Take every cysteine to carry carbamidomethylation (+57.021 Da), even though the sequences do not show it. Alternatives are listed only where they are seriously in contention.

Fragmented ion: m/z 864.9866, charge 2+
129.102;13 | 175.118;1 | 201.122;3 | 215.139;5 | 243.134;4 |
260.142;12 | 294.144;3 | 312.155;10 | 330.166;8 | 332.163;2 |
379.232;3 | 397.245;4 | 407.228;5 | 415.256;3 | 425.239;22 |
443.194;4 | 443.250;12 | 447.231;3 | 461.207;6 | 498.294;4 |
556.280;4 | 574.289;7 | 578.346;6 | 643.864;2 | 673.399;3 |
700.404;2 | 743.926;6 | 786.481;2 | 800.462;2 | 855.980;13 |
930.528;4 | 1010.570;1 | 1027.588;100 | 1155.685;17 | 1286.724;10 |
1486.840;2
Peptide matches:
1. EISLMKPGSLLINASR [99%]
Mods: none | Precursor error: -1.0 ppm | Precursor neutral mass: 1727.959 Da | Stretches of unproven order: G8-S9, N13-S15
Assignments: 175.12 [y1], 201.12 [int(IS)], 215.14 [a2], 243.13 [b2], 260.14 [int(MK)], 312.16 [b3-18], 330.17 [b3], 332.16 [int(SLM)], 415.26 [a4], 425.24 [b4-18], 443.25 [b4], 447.23 [y4], 556.28 [b5-18], 574.29 [b5], 578.35 [y11^2], 643.86 [y12^2], 673.40 [y6], 700.40 [y13^2], 743.93 [y14^2], 786.48 [y7], 800.46 [y15^2], 855.98 [precursor-18^2], 930.53 [y9], 1010.57 [y10-17], 1027.59 [y10], 1155.69 [y11], 1286.72 [y12], 1486.84 [y14]

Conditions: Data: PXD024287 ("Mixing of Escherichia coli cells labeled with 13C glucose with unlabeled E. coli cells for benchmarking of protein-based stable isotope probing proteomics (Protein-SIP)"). Sample from Escherichia coli. Experimental condition: strain: K-12; material: cell pellet; medium: M9 minimal medium with glucose. Proteolysis was carried out with trypsin. Recorded with HCD fragmentation (instrument: Q Exactive Plus).